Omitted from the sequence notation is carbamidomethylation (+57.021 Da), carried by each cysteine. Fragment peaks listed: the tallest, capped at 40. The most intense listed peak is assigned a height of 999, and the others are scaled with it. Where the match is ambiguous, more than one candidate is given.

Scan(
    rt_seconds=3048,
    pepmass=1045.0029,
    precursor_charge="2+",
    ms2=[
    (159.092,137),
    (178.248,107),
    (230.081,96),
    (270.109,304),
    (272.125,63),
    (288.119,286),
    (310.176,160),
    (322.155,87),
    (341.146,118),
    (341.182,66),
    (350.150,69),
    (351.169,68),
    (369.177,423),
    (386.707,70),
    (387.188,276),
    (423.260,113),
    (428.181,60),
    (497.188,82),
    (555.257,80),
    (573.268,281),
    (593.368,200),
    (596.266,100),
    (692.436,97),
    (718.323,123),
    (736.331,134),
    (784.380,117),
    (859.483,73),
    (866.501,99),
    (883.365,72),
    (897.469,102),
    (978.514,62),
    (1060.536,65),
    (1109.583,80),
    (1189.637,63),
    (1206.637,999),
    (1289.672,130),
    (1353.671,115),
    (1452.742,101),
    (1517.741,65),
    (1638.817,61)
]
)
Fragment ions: 1206.637 -> y12; 369.177 -> b4-H2O; 270.109 -> b3-H2O; 288.119 -> b3; 573.268 -> b5; 387.188 -> b4; 593.368 -> y5; 310.176 -> y2; 159.092 -> imm. W; 736.331 -> b6; 1289.672 -> y13-CH4SO; 718.323 -> b6-H2O; 341.146 -> int(PGGE); 1353.671 -> y13; 423.260 -> y3; 1452.742 -> y14-CH4SO; 866.501 -> y8; 692.436 -> y6; 322.155 -> int(WY-CO); 497.188 -> int(WYM(ox)); 555.257 -> b5-H2O; 1109.583 -> y11; 883.365 -> b7; 350.150 -> int(WY); 978.514 -> y9-NH3; 1638.817 -> y15-CH4SO; 428.181 -> int(PGGES)
Proposed peptide: (ac)-TGSVWYM(ox)PGGESSVGLLYK (fairly confident, 85%)
Formula: C95H141N21O30S
Monoisotopic mass: 2087.9874 Da
Share of listed intensity explained: 82%
Bonds covered: 11 of 18
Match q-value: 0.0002
Order not shown by the fragments: T1-S3, G9-E11, G15-L16, Y18-K19

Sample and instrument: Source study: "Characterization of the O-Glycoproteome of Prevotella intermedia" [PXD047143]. Species of origin: Prevotella intermedia ATCC 25611 = DSM 20706. Proteolysis was carried out with trypsin. What were the spectra measured on? Orbitrap Fusion Lumos.